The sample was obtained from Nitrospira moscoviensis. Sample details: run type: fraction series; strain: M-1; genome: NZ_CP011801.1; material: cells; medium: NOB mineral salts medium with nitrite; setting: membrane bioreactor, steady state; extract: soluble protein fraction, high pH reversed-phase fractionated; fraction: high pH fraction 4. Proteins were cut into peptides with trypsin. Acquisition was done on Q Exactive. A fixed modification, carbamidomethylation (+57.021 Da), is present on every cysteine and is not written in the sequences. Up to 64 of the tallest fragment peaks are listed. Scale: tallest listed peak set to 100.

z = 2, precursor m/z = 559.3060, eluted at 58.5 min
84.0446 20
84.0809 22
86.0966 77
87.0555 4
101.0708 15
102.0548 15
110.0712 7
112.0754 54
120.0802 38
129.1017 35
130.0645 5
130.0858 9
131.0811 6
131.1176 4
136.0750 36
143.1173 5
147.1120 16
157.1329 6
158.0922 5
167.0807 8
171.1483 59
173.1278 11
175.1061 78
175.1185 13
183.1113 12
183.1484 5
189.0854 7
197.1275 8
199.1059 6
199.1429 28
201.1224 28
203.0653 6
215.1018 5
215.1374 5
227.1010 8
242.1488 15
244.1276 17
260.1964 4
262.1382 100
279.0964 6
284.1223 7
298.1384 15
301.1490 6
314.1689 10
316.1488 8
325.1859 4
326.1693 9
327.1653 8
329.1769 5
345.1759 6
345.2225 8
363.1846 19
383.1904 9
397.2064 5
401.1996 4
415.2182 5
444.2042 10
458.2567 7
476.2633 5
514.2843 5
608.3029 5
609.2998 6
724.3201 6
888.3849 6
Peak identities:
- Imm-Q-NH3, 84.0446
- Imm-L/I, 86.0966
- Imm-Q, 101.0708
- a2, 171.1483
- internal-SL-CO, 173.1278
- y1, 175.1061
- internal-SL-H2O, 183.1113
- internal-TS, 189.0854
- internal-LT-H2O, 197.1275
- b2, 199.1429
- internal-SL, 201.1224
- internal-DS, 203.0653
- internal-VD, 215.1018
- internal-LT, 215.1374
- internal-LQ, 242.1488
- y2-H2O, 244.1276
- y2, 262.1382
- internal-DSL-H2O, 298.1384
- b3, 314.1689
- internal-DSL, 316.1488
- internal-SLQ, 329.1769
- y3-H2O, 345.1759
- y3, 363.1846
- b4-H2O, 383.1904
- b4, 401.1996
- internal-VDSL, 415.2182
- internal-DSLQ, 444.2042
- y4-H2O, 458.2567
- y4, 476.2633
- b5, 514.2843
Candidate: VVDSLQLTSK(fo)
Estimated confidence: uncertain
Close rivals: VVDSLQLTS(fo)K (outside chance)
The doubt is over which residue is modified.
Protein: Peroxiredoxin (bcp3, A0A0K2GCR5)
Taxon: Nitrospira moscoviensis